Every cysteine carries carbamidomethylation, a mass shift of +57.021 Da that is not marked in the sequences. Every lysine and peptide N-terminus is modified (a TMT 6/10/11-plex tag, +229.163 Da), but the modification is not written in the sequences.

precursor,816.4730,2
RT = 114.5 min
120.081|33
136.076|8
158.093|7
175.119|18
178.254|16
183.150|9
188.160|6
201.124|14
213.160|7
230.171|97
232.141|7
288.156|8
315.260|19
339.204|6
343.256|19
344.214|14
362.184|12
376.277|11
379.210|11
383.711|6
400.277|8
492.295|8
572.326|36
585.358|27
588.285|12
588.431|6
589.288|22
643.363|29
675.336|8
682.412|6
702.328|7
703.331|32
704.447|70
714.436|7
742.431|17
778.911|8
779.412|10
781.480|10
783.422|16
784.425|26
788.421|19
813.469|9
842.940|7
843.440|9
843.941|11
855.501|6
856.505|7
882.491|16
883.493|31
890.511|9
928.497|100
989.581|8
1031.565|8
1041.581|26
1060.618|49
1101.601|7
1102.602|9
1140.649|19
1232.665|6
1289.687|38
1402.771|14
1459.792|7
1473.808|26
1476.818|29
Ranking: {"LGGN[Deamidated]AVADIVIFGR": 0.99}
PTMs: deamidation on N4
Chemical formula: C71[13C]4H123N18[15N]O21
Precursor mass error: +4.2 ppm
Intensity explained: 57%
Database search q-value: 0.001
From protein: Urocanate reductase (Dhaf_4309, B8FUP4)
Observed mass: 1630.931 Da
Stretches of unproven order: G3-N4
Fragment ions:
mz,ion
120.081,imm. F
158.093,y1-NH3+
175.119,y1+
213.160,int(IV)
230.171,tag ion
232.141,y2+
315.260,a1+
343.256,b1+
362.184,y3-NH3+
379.210,y3+
400.277,b2+
492.295,y4+
572.326,b4+
643.363,b5+
704.447,y6+
714.436,a6+
742.431,b6+
813.469,b7+
890.511,y8+
928.497,b8+
989.581,y9+
1041.581,b9+
1060.618,y10+
1140.649,b10+
1232.665,y12+
1289.687,y13+

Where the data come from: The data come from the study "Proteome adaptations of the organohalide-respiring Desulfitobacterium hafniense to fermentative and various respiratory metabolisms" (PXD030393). Species sampled: Desulfitobacterium hafniense DCB-2. Sample details: strain: DCB-2; material: cells; extract: OFF-Gel peptide fraction; fraction: 01. Digestion enzyme: trypsin. Spectra from Orbitrap Fusion Lumos, fragmentation method HCD.